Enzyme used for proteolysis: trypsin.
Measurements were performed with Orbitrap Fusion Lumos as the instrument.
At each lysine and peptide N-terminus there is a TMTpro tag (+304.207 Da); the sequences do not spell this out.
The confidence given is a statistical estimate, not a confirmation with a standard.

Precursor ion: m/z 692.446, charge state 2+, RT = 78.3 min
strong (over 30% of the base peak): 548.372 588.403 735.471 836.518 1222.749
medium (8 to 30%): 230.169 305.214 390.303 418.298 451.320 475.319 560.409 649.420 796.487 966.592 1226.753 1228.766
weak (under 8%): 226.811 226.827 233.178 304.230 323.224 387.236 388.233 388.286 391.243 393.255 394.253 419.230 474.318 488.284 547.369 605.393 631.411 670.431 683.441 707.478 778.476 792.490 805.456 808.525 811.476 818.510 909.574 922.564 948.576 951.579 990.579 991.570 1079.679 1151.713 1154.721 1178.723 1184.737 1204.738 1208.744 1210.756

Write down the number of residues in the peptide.
The peptide has 7 residues.

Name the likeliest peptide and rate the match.
LGIFTPK [0.99]

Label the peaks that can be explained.
cleaved tag (305.21), a1 (390.30), b1 (418.30), internal GIFT (419.23), y1 (451.32), b2 (475.32), y2 (548.37), a3 (560.41), b3 (588.40), y3-H2O (631.41), y3 (649.42), precursor-H2O^2+ (683.44), a4 (707.48), b4 (735.47), y4-H2O (778.48), y4 (796.49), a5 (808.53), b5-H2O (818.51), b5 (836.52), y5 (909.57), y6-H2O (948.58), y6 (966.59)

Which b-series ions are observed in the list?
b1, b2, b3, b4 and b5.

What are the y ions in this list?
y1, y2, y3, y4, y5 and y6.